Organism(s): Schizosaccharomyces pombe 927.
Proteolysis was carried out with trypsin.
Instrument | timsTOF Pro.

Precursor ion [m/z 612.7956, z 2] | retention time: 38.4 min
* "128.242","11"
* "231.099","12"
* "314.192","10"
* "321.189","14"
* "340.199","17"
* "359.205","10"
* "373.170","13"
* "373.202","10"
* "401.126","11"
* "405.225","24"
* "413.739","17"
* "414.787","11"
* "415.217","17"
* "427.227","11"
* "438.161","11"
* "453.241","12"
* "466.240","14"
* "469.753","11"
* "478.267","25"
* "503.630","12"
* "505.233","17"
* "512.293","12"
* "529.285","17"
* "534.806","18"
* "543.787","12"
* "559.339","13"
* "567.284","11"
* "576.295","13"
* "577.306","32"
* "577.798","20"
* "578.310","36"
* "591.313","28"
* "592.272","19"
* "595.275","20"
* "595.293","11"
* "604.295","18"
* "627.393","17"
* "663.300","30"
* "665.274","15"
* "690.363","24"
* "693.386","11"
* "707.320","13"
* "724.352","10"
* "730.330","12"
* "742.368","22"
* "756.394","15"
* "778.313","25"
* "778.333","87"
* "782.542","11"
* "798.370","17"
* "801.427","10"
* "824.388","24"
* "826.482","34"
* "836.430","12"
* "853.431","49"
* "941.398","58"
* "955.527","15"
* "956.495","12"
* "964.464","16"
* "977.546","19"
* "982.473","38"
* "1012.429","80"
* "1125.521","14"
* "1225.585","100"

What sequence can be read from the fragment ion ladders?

The precursor's neutral mass is 1223.577 Da, given m/z 612.7956 and charge 2+.

We read the y series from the C-terminus, starting from water plus a proton (19.018):
y(n) 505.233: +486.215 = a stretch that the mass alone does not identify
y(n) 592.272: +87.039 = S
y(n) 663.300: +71.028 = A
y(n) 778.333: +115.033 = D
y(n) 941.398: +163.065 = Y
y(n) 1012.429: +71.031 = A
y(n) 1125.521: +113.092 = L/I
From the last y ion to the whole peptide (MH+): 99.06 = V

So far the sequence reads VLAYDAS<gap 486.215>, with masses in place of the unread parts. Mass does not tell L from I, so L stands for either.

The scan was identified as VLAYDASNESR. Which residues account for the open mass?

486.215 = NESR (calculated 486.219)
The peptide's calculated mass is 1223.578 Da.

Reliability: 0.99
Peak labels: 505.23 = y4, 592.27 = y5, 604.30 = prec-NH3^2, 663.30 = y6, 778.33 = y7, 941.40 = y8, 1012.43 = y9, 1125.52 = y10
Another precursor seems to contribute: DKEYETLAEK/2 at m/z 613.30, with 373.17 = b3, 665.27 = b5, 690.36 = y6, 853.43 = y7, 982.47 = y8